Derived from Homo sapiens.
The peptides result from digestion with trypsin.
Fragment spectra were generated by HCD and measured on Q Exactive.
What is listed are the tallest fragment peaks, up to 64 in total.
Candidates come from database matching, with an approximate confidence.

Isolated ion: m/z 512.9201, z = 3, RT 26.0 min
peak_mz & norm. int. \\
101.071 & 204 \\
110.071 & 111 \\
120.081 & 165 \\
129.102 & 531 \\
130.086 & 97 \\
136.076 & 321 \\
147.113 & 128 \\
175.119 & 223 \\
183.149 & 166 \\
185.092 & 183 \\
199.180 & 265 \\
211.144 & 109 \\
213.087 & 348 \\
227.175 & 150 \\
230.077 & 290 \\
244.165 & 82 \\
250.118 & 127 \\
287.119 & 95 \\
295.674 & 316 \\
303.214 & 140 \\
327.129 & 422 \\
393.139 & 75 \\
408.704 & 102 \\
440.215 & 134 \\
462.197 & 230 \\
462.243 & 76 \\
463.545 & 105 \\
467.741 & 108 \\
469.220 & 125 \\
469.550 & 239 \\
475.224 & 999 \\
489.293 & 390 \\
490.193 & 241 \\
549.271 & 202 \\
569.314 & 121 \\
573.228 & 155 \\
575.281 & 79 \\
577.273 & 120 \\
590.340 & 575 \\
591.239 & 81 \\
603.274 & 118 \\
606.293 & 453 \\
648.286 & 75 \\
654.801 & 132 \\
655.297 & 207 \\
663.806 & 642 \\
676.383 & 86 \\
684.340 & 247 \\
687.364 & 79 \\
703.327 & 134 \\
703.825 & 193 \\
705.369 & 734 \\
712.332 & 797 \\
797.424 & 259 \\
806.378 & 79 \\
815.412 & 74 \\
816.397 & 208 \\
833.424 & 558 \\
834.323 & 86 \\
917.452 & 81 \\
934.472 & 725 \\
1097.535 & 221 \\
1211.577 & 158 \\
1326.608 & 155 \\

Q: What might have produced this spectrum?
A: LPDNYTQDTWRK - high

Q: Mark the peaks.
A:
mz,ion
101.071,imm Q
129.102,y_1-H2O
130.086,y_1-NH3
136.076,imm Y
147.113,y_1
183.149,a_2
185.092,int(PD-CO)
211.144,b_2
213.087,int(PD)
230.077,int(DN)
295.674,y_4^2
303.214,y_2
327.129,int(PDN)
393.139,int(DNY)
408.704,y_6-NH3^2
440.215,b_4
467.741,y_7^2
475.224,y_11^3
489.293,y_3
490.193,int(PDNY)
549.271,y_8^2
575.281,a_5
590.340,y_4
591.239,int(PDNYT)
603.274,b_5
606.293,y_9^2
654.801,y_10-H2O^2
655.297,y_10-NH3^2
663.806,y_10^2
703.327,y_11-H2O^2
703.825,y_11-NH3^2
705.369,y_5
712.332,y_11^2
815.412,y_6-H2O
816.397,y_6-NH3
833.424,y_6
917.452,y_7-NH3
934.472,y_7
1097.535,y_8
1211.577,y_9
1326.608,y_10